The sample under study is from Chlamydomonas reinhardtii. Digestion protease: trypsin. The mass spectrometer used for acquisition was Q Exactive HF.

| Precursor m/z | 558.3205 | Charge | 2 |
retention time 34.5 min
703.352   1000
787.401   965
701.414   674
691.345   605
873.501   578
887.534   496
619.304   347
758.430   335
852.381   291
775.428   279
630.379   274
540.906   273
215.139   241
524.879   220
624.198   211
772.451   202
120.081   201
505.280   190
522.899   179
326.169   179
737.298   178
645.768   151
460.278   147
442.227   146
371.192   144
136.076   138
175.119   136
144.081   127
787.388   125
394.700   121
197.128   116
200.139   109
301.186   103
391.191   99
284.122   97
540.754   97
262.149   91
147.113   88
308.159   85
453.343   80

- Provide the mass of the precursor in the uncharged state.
  Computed: 1114.626 Da. Method: (m/z − 1.00728) × 2.

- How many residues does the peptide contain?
  The peptide is 11 residues long.

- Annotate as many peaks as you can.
  147.113 = y1, 215.139 = a2, 326.169 = b3-18, 371.192 = int AGIE, 460.278 = y4, 630.379 = y6, 701.414 = y7, 772.451 = y8, 873.501 = y9

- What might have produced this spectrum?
  1. EITAAGIEALK (0.99)

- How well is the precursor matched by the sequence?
  Calculation gives m/z 558.3190, hence an error of +2.7 ppm.

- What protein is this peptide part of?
  phosphoglycerate mutase (2,3-diphosphoglycerate-independent) (CHLRE_06g272050v5, A8HVU5), residues 475 to 485 (shared; other genes: 1).